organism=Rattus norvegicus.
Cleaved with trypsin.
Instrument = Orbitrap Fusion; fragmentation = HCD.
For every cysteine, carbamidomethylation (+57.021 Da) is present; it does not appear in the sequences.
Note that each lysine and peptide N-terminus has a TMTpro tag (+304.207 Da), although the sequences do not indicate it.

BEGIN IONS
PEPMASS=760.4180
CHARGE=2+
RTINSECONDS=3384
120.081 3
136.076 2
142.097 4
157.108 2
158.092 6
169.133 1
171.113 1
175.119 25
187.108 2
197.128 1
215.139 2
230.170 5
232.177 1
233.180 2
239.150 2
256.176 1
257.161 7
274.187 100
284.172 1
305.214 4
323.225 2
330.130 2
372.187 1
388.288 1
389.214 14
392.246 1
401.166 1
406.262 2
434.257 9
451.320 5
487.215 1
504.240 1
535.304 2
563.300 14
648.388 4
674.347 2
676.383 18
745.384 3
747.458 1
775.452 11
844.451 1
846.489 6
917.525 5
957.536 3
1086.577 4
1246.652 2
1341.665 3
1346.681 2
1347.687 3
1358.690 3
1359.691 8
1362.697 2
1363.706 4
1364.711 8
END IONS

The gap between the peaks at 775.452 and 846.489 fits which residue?
The match is alanine (A): gap 71.037, residue mass 71.037.

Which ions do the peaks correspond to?
y1 +R: 175.119
y2 +V: 274.187
y3 +D: 389.214
y4 +D: 504.240
y6 +AV: 674.347
y7 +A: 745.384
y8 +V: 844.451
y9 +L: 957.536
y10 +E: 1086.577
b1 +E: 434.257
b2 +E: 563.300
b3 +L: 676.383
b4 +V: 775.452
b5 +A: 846.489
b6 +A: 917.525
b9 +VDD: 1246.652
y1-H2O: 157.108
y1-NH3: 158.092
y2-H2O: 256.176
y2-NH3: 257.161
y3-NH3: 372.187
y4-NH3: 487.215
a1: 406.262
a2: 535.304
a3: 648.388
a4: 747.458
internal VA: 171.113
internal VDD: 330.130
internal AVDD: 401.166
tag ion: 305.214

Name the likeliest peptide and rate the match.
#1 EELVAAVDDVR | confident

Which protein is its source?
Catenin alpha-1 (Ctnna1, Q5U302), residues 102 to 112; the same sequence is also encoded elsewhere (other genes: 1).

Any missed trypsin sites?
Zero missed sites.